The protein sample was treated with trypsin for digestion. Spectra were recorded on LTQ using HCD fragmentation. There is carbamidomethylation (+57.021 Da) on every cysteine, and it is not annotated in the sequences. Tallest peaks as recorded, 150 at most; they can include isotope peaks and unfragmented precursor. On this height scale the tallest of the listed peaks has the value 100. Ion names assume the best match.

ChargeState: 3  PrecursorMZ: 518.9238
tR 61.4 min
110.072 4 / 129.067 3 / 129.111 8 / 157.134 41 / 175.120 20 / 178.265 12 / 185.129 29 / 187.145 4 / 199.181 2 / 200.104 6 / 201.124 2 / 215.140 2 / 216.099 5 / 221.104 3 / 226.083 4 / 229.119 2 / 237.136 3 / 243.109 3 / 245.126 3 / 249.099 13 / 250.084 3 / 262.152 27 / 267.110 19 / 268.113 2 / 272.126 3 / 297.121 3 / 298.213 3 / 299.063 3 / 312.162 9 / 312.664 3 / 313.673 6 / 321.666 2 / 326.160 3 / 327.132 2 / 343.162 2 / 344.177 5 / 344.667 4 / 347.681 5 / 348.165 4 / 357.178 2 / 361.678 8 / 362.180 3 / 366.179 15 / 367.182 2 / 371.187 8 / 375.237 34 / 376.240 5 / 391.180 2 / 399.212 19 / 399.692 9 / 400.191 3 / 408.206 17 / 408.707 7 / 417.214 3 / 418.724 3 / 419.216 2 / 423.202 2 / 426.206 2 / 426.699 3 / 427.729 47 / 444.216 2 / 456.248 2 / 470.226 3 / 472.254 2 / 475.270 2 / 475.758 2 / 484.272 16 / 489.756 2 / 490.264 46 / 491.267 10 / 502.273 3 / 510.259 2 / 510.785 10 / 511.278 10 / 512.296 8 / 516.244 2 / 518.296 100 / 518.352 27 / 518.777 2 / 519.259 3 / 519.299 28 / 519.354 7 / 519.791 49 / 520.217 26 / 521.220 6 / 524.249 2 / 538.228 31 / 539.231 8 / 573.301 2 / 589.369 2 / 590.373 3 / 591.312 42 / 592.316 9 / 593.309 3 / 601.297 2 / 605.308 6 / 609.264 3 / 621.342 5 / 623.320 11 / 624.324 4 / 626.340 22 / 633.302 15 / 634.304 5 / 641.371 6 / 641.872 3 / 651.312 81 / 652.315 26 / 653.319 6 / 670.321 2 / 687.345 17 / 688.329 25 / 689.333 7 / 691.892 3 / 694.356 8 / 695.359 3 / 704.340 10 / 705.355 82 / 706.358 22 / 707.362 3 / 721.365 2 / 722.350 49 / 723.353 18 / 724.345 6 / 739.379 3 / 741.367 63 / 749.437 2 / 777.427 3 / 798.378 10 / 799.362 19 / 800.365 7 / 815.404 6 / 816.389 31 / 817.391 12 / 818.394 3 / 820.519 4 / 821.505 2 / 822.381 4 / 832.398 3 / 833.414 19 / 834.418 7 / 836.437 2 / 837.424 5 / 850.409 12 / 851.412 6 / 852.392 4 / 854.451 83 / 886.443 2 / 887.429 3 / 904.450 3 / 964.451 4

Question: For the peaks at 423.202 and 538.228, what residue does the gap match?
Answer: Difference 115.026, in line with aspartate (D) (residue mass 115.027).

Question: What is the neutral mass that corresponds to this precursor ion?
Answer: (m/z − 1.00728) × 3 = 1553.750 Da.

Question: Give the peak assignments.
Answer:
175.12 → y1
262.15 → y2
375.24 → y3
490.26 → y4
591.31 → y5
705.36 → y6
833.41 → y7
417.21 → y7++
904.45 → y8
267.11 → b2
366.18 → b3
423.20 → b4
538.23 → b5
651.31 → b6
326.16 → b6++
722.35 → b7
361.68 → b7++
850.41 → b8
964.45 → b9
245.13 → y2-NH3
472.25 → y4-H2O
573.30 → y5-H2O
687.35 → y6-H2O
688.33 → y6-NH3
344.18 → y6-H2O++
344.67 → y6-NH3++
815.40 → y7-H2O
816.39 → y7-NH3
408.21 → y7-H2O++
886.44 → y8-H2O
887.43 → y8-NH3
444.22 → y8-NH3++
249.10 → b2-H2O
348.17 → b3-H2O
633.30 → b6-H2O
704.34 → b7-H2O
832.40 → b8-H2O
524.25 → b10-H2O++
623.32 → a6
694.36 → a7
200.10 → internal-AQ
201.12 → internal-LS
216.10 → internal-NT
229.12 → internal-DL
237.14 → internal-HV
243.11 → internal-QN
272.13 → internal-VGD
357.18 → internal-GDLA
110.07 → imm. H
268.11 → b2 13C
362.18 → b7++ 13C
367.18 → b3 13C
376.24 → y3 13C
408.71 → y7-H2O++ 13C
491.27 → y4 13C
539.23 → b5 13C
592.32 → y5 13C
624.32 → a6 13C
634.30 → b6-H2O 13C
652.32 → b6 13C
653.32 → b6 13C2
689.33 → y6-NH3 13C
695.36 → a7 13C
706.36 → y6 13C
707.36 → y6 13C2
723.35 → b7 13C
817.39 → y7-NH3 13C
818.39 → y7-NH3 13C2
834.42 → y7 13C
851.41 → b8 13C

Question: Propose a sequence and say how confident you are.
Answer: EHVGDLAQNTDLSR - high, 99%
Likely interfering peptide: ALLDNLHSR/2 at m/z 519.79, with b2 185.13, b3 298.21, y3 399.21, y4 512.30, y5 626.34, y6 741.37, b7 777.43, y7 854.45